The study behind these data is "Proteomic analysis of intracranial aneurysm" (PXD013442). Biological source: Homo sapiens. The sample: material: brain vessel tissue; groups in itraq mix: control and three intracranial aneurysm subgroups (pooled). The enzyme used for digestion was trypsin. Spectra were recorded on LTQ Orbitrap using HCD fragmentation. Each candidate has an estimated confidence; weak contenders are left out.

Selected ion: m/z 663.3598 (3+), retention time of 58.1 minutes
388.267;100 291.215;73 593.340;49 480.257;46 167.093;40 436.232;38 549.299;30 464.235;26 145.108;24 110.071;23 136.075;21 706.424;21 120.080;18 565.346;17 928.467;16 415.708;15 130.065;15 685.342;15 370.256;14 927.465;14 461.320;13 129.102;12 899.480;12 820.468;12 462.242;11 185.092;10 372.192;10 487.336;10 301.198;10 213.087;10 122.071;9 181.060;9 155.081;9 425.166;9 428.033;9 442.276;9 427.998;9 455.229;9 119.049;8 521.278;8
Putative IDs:
1) [+144.1021]-YTAILNQIPSH[+57.0215]SSSIR | 0.90
Monoisotopic mass: 1987.0609 Da | Precursor error: -1.7 ppm | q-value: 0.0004 | Protein match: Collagen alpha-1(XIV) chain (COL14A1, Q05707) | Location: 1635-1650 | Organism: Homo sapiens | Order taken from the database: Y1-A3, Q7-I8, S12-R16
Fragment assignments:
* 549.299 = y5
* 372.192 = y6++
* 415.708 = y7++
* 927.465 = y8
* 464.235 = y8++
* 480.257 = b3
* 593.340 = b4
* 706.424 = b5
* 820.468 = b6
* 455.229 = y8-H2O++
* 462.242 = b3-H2O
* 565.346 = a4
* 110.071 = imm(H)
* 136.075 = imm(Y)
* 145.108 = intact tag
* 928.467 = y8 isotope